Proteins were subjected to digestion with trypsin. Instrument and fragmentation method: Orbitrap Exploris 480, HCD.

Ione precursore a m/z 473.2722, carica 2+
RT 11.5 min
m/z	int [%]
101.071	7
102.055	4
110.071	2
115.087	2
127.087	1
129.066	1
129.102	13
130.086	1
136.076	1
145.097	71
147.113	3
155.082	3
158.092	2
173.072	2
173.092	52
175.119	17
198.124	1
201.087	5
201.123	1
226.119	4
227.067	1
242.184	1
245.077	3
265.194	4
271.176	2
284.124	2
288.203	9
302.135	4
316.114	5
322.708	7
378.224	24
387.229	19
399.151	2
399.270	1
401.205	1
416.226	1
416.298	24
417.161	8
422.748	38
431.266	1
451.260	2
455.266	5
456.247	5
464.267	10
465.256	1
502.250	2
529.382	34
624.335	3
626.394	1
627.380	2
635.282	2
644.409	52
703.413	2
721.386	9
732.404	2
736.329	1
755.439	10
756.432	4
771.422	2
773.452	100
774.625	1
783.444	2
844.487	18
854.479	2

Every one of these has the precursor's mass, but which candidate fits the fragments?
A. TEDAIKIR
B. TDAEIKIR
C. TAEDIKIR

Choice C, TAEDIKIR.

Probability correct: 0.85
Other possibilities: TAEDLKLR (0.10)
Peak assignments (first sequence):
175.119 → y1+
288.203 → y2+
416.298 → y3+
529.382 → y4+
265.194 → y4++
644.409 → y5+
322.708 → y5++
773.452 → y6+
387.229 → y6++
844.487 → y7+
422.748 → y7++
173.092 → b2+
302.135 → b3+
417.161 → b4+
771.422 → b7+
158.092 → y1-NH3+
271.176 → y2-NH3+
399.270 → y3-NH3+
626.394 → y5-H2O+
627.380 → y5-NH3+
755.439 → y6-H2O+
756.432 → y6-NH3+
378.224 → y6-H2O++
155.082 → b2-H2O+
284.124 → b3-H2O+
399.151 → b4-H2O+
145.097 → a2+
464.267 → precursor-H2O++
201.087 → internal AE
227.067 → internal ED-H2O
242.184 → internal IK
245.077 → internal ED
316.114 → internal AED
102.055 → immonium E